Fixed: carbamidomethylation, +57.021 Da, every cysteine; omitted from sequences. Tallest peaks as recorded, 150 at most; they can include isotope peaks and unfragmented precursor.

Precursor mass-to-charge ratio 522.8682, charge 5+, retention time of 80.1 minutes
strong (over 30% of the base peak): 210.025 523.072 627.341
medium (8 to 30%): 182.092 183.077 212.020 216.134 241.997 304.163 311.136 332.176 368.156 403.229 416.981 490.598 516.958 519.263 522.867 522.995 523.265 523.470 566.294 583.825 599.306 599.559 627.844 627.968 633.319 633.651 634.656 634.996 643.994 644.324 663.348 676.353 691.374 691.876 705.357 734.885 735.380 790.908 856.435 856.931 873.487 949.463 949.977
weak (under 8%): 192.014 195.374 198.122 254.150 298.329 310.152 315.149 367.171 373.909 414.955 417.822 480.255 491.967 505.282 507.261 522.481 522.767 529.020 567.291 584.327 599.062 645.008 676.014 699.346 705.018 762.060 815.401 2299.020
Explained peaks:
y(2) +ER: 304.163
y(3) +V: 403.229
y(4) +Y: 566.294
y(5) +P: 663.348
y(5)^2+: 332.176
y(7) +PL: 873.487
y(9)^2+ +HR: 583.825
y(10)^2+ +S: 627.341
y(11)^2+ +Q: 691.374
y(12)^2+ +S: 734.885
y(14)^2+ +DQ: 856.435
y(15)^2+ +W: 949.463
y(15)^3+: 633.319
y(16)^3+ +K: 676.014
y(17)^3+ +S: 705.018
b(2)-H2O: 182.092
b(2)-NH3: 183.077
b(3)-H2O: 310.152
b(3)-NH3: 311.136
b(4)-H2O: 367.171
b(4)-NH3: 368.156
b(5)-H2O: 480.255
parent-H2O^5+: 519.263
parent^5+: 522.867
int(SK-H2O): 198.122
int(SK): 216.134
y(9)^2+ M+1: 584.327
y(10)^2+ M+1: 627.844
y(15)^3+ M+1: 633.651
y(16)^3+ M+1: 676.353
y(11)^2+ M+1: 691.876
y(17)^3+ M+1: 705.357
y(12)^2+ M+1: 735.380
y(14)^2+ M+1: 856.931
Call: QAQGISKWDQSQSHRPLPYVER
Certainty: almost certain
Other possibilities: n/a
Monoisotopic mass: 2609.3099 Da
Precursor mass error: -2.0 ppm
Explained intensity: 52%
Backbone bonds with an ion: 13 of 21
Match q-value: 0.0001
Observed mass: 2609.305 Da
Order not shown by the fragments: Q1-I5, D9-Q10, H14-R15, P16-L17, E21-R22

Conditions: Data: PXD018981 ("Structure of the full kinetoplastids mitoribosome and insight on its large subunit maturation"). Species in the dataset: Leishmania tarentolae and Trypanosoma cruzi cruzi. The proteins were cleaved with trypsin. Measurements were performed with Q Exactive as the instrument.